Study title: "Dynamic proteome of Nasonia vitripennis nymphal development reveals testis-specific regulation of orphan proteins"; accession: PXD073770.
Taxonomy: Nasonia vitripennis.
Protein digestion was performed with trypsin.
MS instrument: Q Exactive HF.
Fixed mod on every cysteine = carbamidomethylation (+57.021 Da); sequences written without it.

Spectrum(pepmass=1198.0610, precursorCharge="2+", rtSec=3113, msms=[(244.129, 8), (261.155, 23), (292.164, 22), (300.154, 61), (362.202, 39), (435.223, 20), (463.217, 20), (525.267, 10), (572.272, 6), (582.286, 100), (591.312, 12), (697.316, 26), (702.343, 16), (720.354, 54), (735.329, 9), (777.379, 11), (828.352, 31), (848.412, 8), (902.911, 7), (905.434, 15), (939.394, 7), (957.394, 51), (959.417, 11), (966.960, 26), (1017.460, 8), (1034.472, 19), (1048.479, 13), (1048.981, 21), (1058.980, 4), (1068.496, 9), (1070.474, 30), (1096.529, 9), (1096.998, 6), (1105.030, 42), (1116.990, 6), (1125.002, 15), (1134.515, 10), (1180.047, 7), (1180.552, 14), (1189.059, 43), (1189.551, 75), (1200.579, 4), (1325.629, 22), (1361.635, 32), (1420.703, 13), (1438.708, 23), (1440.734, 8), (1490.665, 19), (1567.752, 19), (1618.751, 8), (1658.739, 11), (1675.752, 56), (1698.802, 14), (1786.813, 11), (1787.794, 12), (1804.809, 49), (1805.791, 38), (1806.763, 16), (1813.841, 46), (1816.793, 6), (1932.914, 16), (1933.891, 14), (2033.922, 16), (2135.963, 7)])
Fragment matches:
ion	m/z
y2	261.155
y3	362.202
y4	525.267
y5	582.286
y6	697.316
y7	828.352
y8	957.394
y9	1070.474
y11	1361.635
y12	1490.665
y13	1618.751
y14	1675.752
y15	1804.809
y15++	902.911
y16	1932.914
y16++	966.960
y17++	1048.479
y18++	1105.030
b3	300.154
b4	463.217
b5	591.312
b6	720.354
b7	777.379
b8	905.434
b9	1034.472
b11	1325.629
b12	1438.708
b13	1567.752
b14	1698.802
b15	1813.841
b17	2033.922
b17++	1017.460
b19++	1125.002
y2-NH3	244.129
y8-H2O	939.394
y10-H2O	1180.552
y14-NH3	1658.739
y15-H2O	1786.813
y15-NH3	1787.794
y18-NH3++	1096.529
b6-H2O	702.343
b12-H2O	1420.703
b18-H2O++	1058.980
a4	435.223
p-H2O++	1189.059
p-NH3++	1189.551
internal-YK	292.164
y17++ iso1	1048.981
Call: ADLYKEGQEYKIEMDGYTNK
Match confidence: very strong
Other possibilities: none found
Molecular formula: C105H159N25O37S | Calculated mass: 2394.1049 Da | Intensity explained: 88% | From protein: Uncharacterized protein (100118565, A0A7M6UW47) | Position in protein: 56-75 | Organism: Nasonia vitripennis | Observed mass: 2394.107 Da